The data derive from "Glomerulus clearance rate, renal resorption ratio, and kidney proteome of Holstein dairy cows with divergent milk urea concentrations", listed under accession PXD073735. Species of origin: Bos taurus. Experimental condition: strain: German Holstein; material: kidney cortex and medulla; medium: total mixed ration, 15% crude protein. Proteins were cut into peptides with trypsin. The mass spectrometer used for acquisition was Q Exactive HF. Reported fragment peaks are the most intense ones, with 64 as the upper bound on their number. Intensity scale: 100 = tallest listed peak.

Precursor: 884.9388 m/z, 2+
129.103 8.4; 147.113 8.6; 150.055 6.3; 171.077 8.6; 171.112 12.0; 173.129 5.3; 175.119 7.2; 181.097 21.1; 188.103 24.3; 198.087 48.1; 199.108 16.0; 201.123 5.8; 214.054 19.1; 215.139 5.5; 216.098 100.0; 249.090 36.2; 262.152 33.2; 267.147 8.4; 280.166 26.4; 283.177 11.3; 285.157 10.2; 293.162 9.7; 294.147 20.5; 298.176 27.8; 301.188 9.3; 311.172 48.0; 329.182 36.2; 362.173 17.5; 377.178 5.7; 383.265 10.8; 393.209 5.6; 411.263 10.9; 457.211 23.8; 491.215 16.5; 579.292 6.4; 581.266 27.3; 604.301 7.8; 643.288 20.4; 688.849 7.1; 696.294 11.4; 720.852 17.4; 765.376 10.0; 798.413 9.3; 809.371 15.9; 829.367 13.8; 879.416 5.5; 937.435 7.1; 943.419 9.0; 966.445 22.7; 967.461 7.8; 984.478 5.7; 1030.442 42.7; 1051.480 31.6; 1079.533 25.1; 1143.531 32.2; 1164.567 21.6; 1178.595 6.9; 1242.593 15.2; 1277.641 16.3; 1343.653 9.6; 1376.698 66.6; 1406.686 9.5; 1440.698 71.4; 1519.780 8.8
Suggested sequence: NTLPTVISNWWYM[+15.9949]K
How sure: 99%
Modified residues: oxidation on M13
Precursor error: -1.3 ppm
Explained intensity: 69%
Cleavages seen: 12 of 13
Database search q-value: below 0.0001
Source protein: Flavin-containing monooxygenase 3 (FMO3, Q8HYJ9)
Location: 245-258
Observed mass: 1767.863 Da
Annotation:
129.103 8.4 <y1-18>; 147.113 8.6 <y1>; 150.055 6.3 <?>; 171.077 8.6 <?>; 171.112 12.0 <internal-PT-28>; 173.129 5.3 <internal-TV-28>; 175.119 7.2 <?>; 181.097 21.1 <internal-PT-18>; 188.103 24.3 <a2>; 198.087 48.1 <b2-18>; 199.108 16.0 <internal-PT>; 201.123 5.8 <internal-TV>; 214.054 19.1 <?>; 215.139 5.5 <internal-TL>; 216.098 100.0 <b2>; 249.090 36.2 <?>; 262.152 33.2 <?>; 267.147 8.4 <?>; 280.166 26.4 <internal-PTV-18>; 283.177 11.3 <?>; 285.157 10.2 <?>; 293.162 9.7 <?>; 294.147 20.5 <y2>; 298.176 27.8 <internal-PTV>; 301.188 9.3 <a3>; 311.172 48.0 <b3-18>; 329.182 36.2 <b3>; 362.173 17.5 <?>; 377.178 5.7 <?>; 383.265 10.8 <?>; 393.209 5.6 <?>; 411.263 10.9 <internal-LPTV>; 457.211 23.8 <y3>; 491.215 16.5 <?>; 579.292 6.4 <y4-64>; 581.266 27.3 <?>; 604.301 7.8 <?>; 643.288 20.4 <y4>; 688.849 7.1 <y11-64^2>; 696.294 11.4 <?>; 720.852 17.4 <y11^2>; 765.376 10.0 <y5-64>; 798.413 9.3 <?>; 809.371 15.9 <?>; 829.367 13.8 <y5>; 879.416 5.5 <y6-64>; 937.435 7.1 <?>; 943.419 9.0 <y6>; 966.445 22.7 <y7-64>; 967.461 7.8 <?>; 984.478 5.7 <?>; 1030.442 42.7 <y7>; 1051.480 31.6 <?>; 1079.533 25.1 <y8-64>; 1143.531 32.2 <y8>; 1164.567 21.6 <?>; 1178.595 6.9 <y9-64>; 1242.593 15.2 <y9>; 1277.641 16.3 <?>; 1343.653 9.6 <y10>; 1376.698 66.6 <y11-64>; 1406.686 9.5 <?>; 1440.698 71.4 <y11>; 1519.780 8.8 <?>